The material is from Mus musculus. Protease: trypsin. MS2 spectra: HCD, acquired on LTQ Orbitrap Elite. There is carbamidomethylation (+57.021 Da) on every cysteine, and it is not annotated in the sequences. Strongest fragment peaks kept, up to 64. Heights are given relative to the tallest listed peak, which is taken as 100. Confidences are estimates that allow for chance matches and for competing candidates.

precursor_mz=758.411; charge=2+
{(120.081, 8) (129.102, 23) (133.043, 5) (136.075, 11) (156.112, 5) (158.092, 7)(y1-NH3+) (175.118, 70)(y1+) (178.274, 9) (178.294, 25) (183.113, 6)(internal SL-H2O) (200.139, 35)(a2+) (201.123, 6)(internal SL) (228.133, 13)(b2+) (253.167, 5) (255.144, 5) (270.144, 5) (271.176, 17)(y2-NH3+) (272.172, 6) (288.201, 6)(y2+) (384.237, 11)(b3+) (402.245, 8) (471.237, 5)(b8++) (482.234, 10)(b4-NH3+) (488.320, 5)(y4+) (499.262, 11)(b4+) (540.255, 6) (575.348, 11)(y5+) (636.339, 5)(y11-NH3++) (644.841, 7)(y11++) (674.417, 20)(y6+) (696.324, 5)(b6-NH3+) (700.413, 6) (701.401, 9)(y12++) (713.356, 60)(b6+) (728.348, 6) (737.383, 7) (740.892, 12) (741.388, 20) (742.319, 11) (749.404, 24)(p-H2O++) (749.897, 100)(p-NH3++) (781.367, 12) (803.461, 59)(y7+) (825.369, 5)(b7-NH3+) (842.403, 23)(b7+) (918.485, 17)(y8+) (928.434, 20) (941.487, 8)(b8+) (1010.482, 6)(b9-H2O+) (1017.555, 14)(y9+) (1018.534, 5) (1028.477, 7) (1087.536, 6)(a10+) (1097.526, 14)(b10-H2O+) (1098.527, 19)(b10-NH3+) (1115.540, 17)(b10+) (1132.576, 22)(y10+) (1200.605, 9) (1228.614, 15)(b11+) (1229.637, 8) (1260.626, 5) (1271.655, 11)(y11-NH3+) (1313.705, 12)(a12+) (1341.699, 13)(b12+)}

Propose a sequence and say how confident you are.
- NLRDVDEVSSLLR (secure)

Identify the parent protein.
T-complex protein 1 subunit theta (Cct8, P42932), residues 153 to 165 (shared; other genes: 1).